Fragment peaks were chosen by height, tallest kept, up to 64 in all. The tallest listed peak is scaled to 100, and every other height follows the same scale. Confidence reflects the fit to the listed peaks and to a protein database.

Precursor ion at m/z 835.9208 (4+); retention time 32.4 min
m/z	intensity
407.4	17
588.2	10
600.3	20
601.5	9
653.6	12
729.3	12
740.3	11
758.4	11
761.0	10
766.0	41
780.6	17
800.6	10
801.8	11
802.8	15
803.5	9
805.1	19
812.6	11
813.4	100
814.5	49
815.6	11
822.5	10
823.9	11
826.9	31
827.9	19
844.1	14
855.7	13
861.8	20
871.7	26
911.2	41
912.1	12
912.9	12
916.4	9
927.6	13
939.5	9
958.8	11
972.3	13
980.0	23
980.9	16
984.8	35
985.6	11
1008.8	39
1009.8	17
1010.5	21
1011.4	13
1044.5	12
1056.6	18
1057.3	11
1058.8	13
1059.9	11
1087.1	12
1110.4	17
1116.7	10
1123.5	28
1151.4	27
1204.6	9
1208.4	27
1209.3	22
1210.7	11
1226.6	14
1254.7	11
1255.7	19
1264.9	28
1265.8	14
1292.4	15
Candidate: RC[Carbamidomethyl]PADEPLAIMKPEIVFFGENLPEQFHR
Reliability: almost certain
Mods: carbamidomethylation on C2
Monoisotopic mass: 3339.6533 Da
Precursor error: +0.2 ppm
Explained intensity: 47%
Cleavages seen: 15 of 27
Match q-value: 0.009
Observed mass: 3339.654 Da
Annotated peaks:
813.4 y6
407.4 y6++
1226.6 y10
761.0 y12++
980.0 y16++
1008.8 y26+++
600.3 b5
729.3 b6
939.5 b8
1010.5 b9
1123.5 b10
1254.7 b11
805.1 b14++
861.8 b15++
911.2 b16++
984.8 b17++
1151.4 b20++
1264.9 b22++
740.3 b13++ or y18+++
814.5 y6 iso1
1011.4 b9 iso1

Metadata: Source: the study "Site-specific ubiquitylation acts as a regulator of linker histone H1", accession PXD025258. Sample details: method: intact protein mass, micrOTOF II ESI-TOF. Peptides were produced with trypsin as the protease. The fragments were produced by CID. MS2 resolution: low (0.5 m/z tolerance).